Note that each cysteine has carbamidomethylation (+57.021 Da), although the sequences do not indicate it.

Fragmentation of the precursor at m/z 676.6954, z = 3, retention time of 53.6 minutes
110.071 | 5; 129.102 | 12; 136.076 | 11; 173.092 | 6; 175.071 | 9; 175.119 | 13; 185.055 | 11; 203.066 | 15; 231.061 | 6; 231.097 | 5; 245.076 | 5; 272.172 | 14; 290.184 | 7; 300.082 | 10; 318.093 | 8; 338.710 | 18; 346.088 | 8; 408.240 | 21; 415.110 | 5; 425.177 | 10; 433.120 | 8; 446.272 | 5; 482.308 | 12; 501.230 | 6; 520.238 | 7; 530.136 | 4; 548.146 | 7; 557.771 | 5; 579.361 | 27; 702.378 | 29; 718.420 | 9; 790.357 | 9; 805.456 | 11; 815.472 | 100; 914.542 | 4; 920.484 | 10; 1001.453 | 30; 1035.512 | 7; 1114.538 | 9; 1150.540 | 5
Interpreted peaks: 175.119: y1+, 718.420: y6+, 815.472: y7+, 408.240: y7++, 914.542: y8+, 173.092: b2+, 790.357: b8+, 1001.453: b10+, 501.230: b10++, 1114.538: b11+, 557.771: b11++, 245.076: internal ED
Likeliest peptide: ATSGTKEDPNLVPSITNKR
Confidence in the match: 90%
PTMs: none
Formula: C85H146N26O31
Error: -0.2 ppm
Intensity explained: 43%
Backbone bonds with an ion: 7 of 18
Protein match: Cytochrome c oxidase subunit 5B, mitochondrial (COX5B, P00428)

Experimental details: The biological material was derived from Bos taurus. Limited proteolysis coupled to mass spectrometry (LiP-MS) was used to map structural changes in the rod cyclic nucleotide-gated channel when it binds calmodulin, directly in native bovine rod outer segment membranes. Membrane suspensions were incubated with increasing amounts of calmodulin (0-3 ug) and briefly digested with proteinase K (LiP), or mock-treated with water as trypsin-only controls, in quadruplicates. Conditions of this sample: material: rod outer segment membranes. Digestion enzyme: trypsin. The spectra come from Orbitrap Exploris 480, and fragmentation was by HCD.